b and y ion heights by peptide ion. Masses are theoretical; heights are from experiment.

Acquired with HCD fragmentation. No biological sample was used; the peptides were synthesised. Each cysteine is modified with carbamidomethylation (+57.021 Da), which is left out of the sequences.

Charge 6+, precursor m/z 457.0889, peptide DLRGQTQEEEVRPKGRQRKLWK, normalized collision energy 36
147.113;55%(y1) 193.113;10%(b3++)
229.118;17%(b2) 244.162;25%(y5+++)
285.653;5%(b5++) 333.192;8%(y2)
336.177;9%(b6++) 385.219;21%(b3)
432.939;6%(y10+++) 442.241;22%(b4)
484.972;11%(y11+++) 517.995;78%(y12+++)
561.009;53%(y13+++) 570.299;49%(b5)
604.023;88%(y14+++) 647.038;100%(y15+++)
648.904;21%(y10++) 671.347;11%(b6)
689.724;24%(y16+++)

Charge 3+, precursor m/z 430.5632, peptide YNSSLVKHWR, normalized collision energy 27
175.119;10%(y1) 249.632;10%(y3++)
278.114;16%(b2) 313.680;5%(y4++)
361.198;18%(y2) 363.214;10%(y5++)
365.146;2%(b3) 419.756;15%(y6++)
452.178;1%(b4) 463.272;23%(y7++)
465.246;1%(b8++) 498.257;43%(y3)
506.788;100%(y8++) 563.809;97%(y9++)
626.352;32%(y4) 725.421;17%(y5)
838.505;6%(y6) 925.537;4%(y7)
1012.569;1%(y8)

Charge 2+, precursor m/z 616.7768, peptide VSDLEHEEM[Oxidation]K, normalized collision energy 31
147.113;41%(y1) 187.108;16%(b2)
294.148;25%(y2) 302.135;37%(b3)
466.213;22%(y7++) 523.727;44%(y8++)
552.233;20%(y4) 567.243;100%(y9++)
689.292;50%(y5) 810.363;15%(b7)
939.405;24%(b8) 1046.446;23%(y8)
1133.478;17%(y9)

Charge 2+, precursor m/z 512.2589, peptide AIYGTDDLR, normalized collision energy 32
175.119;9%(y1) 185.128;37%(b2)
288.203;79%(y2) 310.156;1%(y5++)
348.192;1%(b3) 403.230;15%(y3)
405.213;1%(b4) 420.198;5%(y7++)
476.740;1%(y8++) 518.257;8%(y4)
619.305;18%(y5) 676.326;67%(y6)
839.389;100%(y7) 849.399;1%(b8)
952.473;1%(y8)

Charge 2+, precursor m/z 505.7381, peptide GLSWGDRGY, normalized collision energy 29
171.113;17%(b2) 182.081;1%(y1)
239.103;1%(y2) 258.145;9%(b3)
377.169;8%(y6++) 395.204;7%(y3)
420.685;4%(y7++) 444.224;1%(b4)
510.231;9%(y4) 567.252;100%(y5)
753.331;45%(y6) 772.374;1%(b7)
840.363;45%(y7)

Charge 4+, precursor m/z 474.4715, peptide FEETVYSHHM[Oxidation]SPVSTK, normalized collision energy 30
147.113;30%(y1) 248.160;12%(y2)
266.160;13%(y5++) 277.118;50%(b2)
335.193;39%(y3) 376.182;4%(y10+++)
406.161;14%(b3) 426.513;3%(b10+++)
430.536;12%(y11+++) 434.261;9%(y4)
451.724;16%(y8++) 455.524;2%(b11+++)
463.559;4%(y12+++) 497.242;8%(y13+++)
507.209;22%(b4) 520.253;29%(y9++)
531.314;34%(y5) 563.769;57%(y10++)
565.749;4%(b9++) 606.277;4%(b5)
618.346;13%(y6) 645.301;100%(y11++)
682.782;6%(b11++) 694.835;22%(y12++)
745.359;15%(y13++) 765.381;10%(y7)
902.440;14%(y8)

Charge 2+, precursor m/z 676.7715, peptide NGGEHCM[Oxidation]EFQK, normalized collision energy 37
147.113;100%(y1) 172.072;57%(b2)
229.093;34%(b3) 275.171;22%(y2)
358.136;6%(b4) 401.634;4%(b7++)
422.240;32%(y3) 495.195;38%(b5)
498.207;18%(y7++) 551.282;5%(y4)
655.225;35%(b6) 698.318;6%(y5)
802.261;16%(b7) 858.348;21%(y6)
931.303;28%(b8) 995.407;4%(y7)
1078.372;12%(b9)

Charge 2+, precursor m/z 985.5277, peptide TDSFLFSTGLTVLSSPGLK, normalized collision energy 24
414.271;61%(y4) 451.182;23%(b4)
501.303;37%(y5) 564.266;39%(b5)
701.419;42%(y7) 711.335;23%(b6)
901.535;36%(y9) 1071.641;72%(y11)
1172.688;50%(y12) 1259.721;100%(y13)
1406.789;65%(y14)

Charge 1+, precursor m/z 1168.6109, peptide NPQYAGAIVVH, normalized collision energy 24
255.145;4%(y2) 340.162;4%(b3)
354.214;6%(y3) 467.298;12%(y4)
503.225;9%(b4) 538.335;6%(y5)
574.262;14%(b5) 595.356;21%(y6)
631.283;4%(b6) 666.393;13%(y7)
702.321;39%(b7) 815.405;66%(b8)
829.457;16%(y8) 914.473;86%(b9)
957.515;33%(y9) 1013.541;100%(b10)
1054.568;15%(y10)